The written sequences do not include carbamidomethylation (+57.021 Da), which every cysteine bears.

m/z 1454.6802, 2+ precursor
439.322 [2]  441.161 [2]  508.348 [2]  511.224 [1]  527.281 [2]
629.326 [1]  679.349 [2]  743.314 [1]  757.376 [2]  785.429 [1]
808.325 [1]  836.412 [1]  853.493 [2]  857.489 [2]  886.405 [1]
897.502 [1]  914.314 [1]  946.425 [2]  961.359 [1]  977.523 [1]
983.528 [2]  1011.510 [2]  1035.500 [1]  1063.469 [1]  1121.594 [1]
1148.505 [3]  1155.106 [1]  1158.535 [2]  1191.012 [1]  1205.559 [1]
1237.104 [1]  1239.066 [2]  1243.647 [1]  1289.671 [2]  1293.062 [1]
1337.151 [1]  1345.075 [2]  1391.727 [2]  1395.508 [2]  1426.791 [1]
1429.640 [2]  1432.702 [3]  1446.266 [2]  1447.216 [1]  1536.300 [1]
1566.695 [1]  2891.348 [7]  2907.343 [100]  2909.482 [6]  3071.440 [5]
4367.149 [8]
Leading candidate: VIILNNWEMCADMLATFEETPDPAK (prob. 90%)
Mods: only the fixed ones | Chemical formula: C128H198N30O41S3 | Matched intensity: 5% | Bonds covered: 6 of 24 | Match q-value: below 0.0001 | Protein: Plasma retinol-binding protein II (rbp4, A0A8C9X4P9) | Observed mass: 2907.346 Da | Order not shown by the fragments: V1-L4, N5-W7, E8-L14, A15-F17, E19-T20, P21-K25
Fragment assignments: 527.281 is y_5 | 757.376 is y_7 | 886.405 is y_8 | 1205.559 is y_11 | 439.322 is b_4 | 853.493 is b_7

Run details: Cleaved with trypsin. Tandem mass spectra were obtained on timsTOF Pro.